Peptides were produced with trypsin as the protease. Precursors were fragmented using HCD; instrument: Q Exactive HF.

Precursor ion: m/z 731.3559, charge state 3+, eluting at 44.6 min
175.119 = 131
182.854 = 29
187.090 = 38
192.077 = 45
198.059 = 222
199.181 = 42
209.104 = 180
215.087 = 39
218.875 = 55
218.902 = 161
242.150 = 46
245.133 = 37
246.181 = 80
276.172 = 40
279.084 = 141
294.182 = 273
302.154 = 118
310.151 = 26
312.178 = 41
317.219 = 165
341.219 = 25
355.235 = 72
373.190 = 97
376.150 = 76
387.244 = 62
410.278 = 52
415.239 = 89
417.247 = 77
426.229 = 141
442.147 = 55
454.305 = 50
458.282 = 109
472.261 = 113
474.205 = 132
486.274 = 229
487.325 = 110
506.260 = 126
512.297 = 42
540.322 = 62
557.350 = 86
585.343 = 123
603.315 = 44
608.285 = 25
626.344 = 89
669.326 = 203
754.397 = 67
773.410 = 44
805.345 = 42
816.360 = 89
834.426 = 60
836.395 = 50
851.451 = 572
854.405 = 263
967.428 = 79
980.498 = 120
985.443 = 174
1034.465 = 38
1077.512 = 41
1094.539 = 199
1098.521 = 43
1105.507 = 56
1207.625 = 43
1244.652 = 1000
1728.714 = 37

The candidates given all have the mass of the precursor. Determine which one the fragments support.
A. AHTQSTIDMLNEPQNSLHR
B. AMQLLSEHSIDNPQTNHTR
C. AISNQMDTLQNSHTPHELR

Final answer: A, AHTQSTIDMLNEPQNSLHR.

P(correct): 0.99
Labelled peaks:
| m/z | ion |
|---|---|
| 175.119 | y1 +R |
| 312.178 | y2 +H |
| 512.297 | y4 +SL |
| 626.344 | y5 +N |
| 754.397 | y6 +Q |
| 851.451 | y7 +P |
| 426.229 | y7(2+) |
| 980.498 | y8 +E |
| 1094.539 | y9 +N |
| 1207.625 | y10 +L |
| 834.426 | y14(2+) |
| 209.104 | b2 +AH |
| 310.151 | b3 +T |
| 854.405 | b8 |
| 985.443 | b9 +M |
| 1098.521 | b10 +L |
| 1077.512 | y9-NH3 |
| 608.285 | b6-H2O |
| 836.395 | b8-H2O |
| 967.428 | b9-H2O |
| 474.205 | DMLN internal |